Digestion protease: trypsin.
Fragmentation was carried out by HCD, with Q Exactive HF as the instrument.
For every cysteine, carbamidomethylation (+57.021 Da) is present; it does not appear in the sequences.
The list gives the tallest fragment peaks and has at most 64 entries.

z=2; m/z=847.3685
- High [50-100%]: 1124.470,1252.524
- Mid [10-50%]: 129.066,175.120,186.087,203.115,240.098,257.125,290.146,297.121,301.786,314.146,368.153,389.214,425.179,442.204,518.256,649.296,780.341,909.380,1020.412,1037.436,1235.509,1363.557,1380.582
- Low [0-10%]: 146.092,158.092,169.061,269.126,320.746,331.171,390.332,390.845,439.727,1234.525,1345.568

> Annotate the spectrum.
175.120,y1
290.146,y2
389.214,y3
518.256,y4
649.296,y5
780.341,y6
909.380,y7
1037.436,y8
1124.470,y9
1252.524,y10
1380.582,y11
129.066,b2
186.087,b3
314.146,b4
442.204,b5
1020.412,y8-NH3
1234.525,y10-H2O
1235.509,y10-NH3
1363.557,y11-NH3
297.121,b4-NH3
425.179,b5-NH3
158.092,a3
257.125,internal-QQ

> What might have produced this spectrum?
GAGQQQSQEMMEVDR
Probability correct: 99%

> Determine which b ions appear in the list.
b2, b3, b4 and b5.

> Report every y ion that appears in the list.
y1, y2, y3, y4, y5, y6, y7, y8, y9, y10 and y11.

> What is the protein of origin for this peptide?
Protein phosphatase 1 regulatory subunit 7 (PPP1R7, Q3T0W4, Bos taurus), residues 6 to 20; it is shared, with other genes numbering 1.